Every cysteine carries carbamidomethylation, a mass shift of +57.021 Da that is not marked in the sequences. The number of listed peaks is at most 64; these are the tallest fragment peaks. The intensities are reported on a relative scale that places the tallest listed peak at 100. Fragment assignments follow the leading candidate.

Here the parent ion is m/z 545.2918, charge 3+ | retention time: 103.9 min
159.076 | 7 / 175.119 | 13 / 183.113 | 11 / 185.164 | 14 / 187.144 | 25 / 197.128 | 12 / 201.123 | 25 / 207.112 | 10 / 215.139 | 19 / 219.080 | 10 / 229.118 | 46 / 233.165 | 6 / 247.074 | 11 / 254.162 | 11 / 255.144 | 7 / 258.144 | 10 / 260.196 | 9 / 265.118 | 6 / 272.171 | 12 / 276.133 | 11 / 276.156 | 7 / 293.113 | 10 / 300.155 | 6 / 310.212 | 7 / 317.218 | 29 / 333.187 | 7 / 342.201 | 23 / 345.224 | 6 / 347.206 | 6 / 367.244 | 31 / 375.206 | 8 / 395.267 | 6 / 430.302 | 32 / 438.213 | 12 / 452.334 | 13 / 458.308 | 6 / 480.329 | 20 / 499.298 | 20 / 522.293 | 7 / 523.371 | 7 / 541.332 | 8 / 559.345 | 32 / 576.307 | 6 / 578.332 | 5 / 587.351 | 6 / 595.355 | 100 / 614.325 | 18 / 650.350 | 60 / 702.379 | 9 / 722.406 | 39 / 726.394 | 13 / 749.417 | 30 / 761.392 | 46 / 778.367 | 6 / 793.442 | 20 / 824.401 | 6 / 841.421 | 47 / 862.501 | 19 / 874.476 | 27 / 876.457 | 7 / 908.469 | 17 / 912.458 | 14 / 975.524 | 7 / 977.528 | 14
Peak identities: b3-H2O++ at 175.119; internal DM-CO at 219.080; internal DM at 247.074; b2+ at 254.162; y2+ at 260.196; internal YE-CO at 265.118; internal YE at 293.113; internal ELG at 300.155; y3+ at 317.218; b3+ at 367.244; y4+ at 430.302; a4+ at 452.334; b4+ at 480.329; y5-H2O+ at 541.332; y5+ at 559.345; b5-NH3+ at 578.332; b5+ at 595.355; y6+ at 722.406; b6+ at 726.394; y7+ at 793.442; b7-NH3+ at 824.401; b7+ at 841.421; y8+ at 908.469; b8+ at 912.458
Peptide matches:
1) RPIIDMDAYELGLK | 99%
Formula: C73H120N18O22S | Precursor error: -0.6 ppm | Explained intensity: 46% | Protein: NADP-dependent malic enzyme (maeB, Q5LWG9) | Location: 408-421 | Residues whose order the peaks leave open: R1-P2, L13-K14
Probable co-eluting peptide: LDLVGAFVEK [z=2] - b2+ at 229.118; y2+ at 276.156; b3+ at 342.201; y4+ at 522.293; y6+ at 650.350; y7+ at 749.417; y8+ at 862.501; y9+ at 977.528

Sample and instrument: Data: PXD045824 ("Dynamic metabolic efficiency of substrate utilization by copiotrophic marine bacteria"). Organisms in this study: Alteromonas macleodii and Ruegeria pomeroyi DSS-3. Sample conditions: strain: DSS-3; material: cells; medium: acetate. The digesting enzyme was trypsin. The mass spectrometer was Orbitrap Fusion.